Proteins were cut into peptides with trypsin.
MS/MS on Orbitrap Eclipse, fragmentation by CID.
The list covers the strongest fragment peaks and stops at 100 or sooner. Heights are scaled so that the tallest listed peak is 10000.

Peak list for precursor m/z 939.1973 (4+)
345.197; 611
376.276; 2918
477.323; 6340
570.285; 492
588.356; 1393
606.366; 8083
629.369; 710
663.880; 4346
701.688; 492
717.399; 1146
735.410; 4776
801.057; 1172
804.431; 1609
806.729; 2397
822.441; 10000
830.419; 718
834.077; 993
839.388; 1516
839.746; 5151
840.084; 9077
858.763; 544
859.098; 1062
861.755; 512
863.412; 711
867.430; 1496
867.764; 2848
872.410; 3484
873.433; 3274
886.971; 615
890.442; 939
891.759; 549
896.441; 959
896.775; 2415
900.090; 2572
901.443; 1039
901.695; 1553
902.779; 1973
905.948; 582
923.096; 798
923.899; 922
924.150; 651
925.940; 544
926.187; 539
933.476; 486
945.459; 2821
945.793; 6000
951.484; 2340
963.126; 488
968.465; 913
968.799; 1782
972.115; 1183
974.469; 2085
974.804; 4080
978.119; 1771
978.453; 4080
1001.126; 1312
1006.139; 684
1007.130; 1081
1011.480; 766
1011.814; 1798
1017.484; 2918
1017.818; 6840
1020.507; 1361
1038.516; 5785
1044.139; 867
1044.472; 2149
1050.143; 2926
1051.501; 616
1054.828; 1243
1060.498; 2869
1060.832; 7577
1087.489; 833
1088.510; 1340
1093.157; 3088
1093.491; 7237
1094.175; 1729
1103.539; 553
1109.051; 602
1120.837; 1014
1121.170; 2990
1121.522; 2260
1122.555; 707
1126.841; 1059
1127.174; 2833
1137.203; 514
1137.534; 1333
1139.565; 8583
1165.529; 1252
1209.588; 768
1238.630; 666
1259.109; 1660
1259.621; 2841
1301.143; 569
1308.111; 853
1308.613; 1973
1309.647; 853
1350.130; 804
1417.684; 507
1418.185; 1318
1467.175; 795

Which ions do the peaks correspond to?
376.28 = y1 +K[TMT6plex]; 477.32 = y2 +T; 606.37 = y3 +E; 735.41 = y4 +E; 822.44 = y5 +S; 951.48 = y6 +E; 1038.52 = y7 +S; 1139.57 = y8 +T; 570.29 = y8(2+); 1238.63 = y9 +V; 1165.53 = y19(2+); 1137.20 = y26(3+); 345.20 = b1 +[TMT6plex]-D; 629.37 = b7(2+); 839.39 = b18(3+); 1308.11 = b19(2+) +V; 872.41 = b19(3+); 978.12 = b22(3+) +TSE; 1007.13 = b23(3+) +S; 1050.14 = b24(3+) +E; 1093.16 = b25(3+) +E; 1126.84 = b26(3+) +T; 588.36 = y3-H2O; 717.40 = y4-H2O; 804.43 = y5-H2O; 933.48 = y6-H2O; 1020.51 = y7-H2O; 663.88 = b8-H3PO4(2+); 886.97 = b12-H3PO4(2+); 1109.05 = b16-H3PO4(2+); 1209.59 = b18-H3PO4(2+); 1309.65 = b20-H3PO4(2+); 1350.13 = b20-NH3(2+); 1417.68 = b22-H3PO4(2+); 978.45 = b22(3+) M+1; 1093.49 = b25(3+) M+1; 1127.17 = b26(3+) M+1; 1137.53 = y26(3+) M+1; 1308.61 = b19(2+) M+1; 1418.19 = b22-H3PO4(2+) M+1

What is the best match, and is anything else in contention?
[TMT6plex]-DREGNK[TMT6plex]VS[Phospho]GPYENSENSNVTSESEETK[TMT6plex]
Probability: 0.95

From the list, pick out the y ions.
y1, y2, y3, y4, y5, y6, y7, y8, y9, y19 and y26.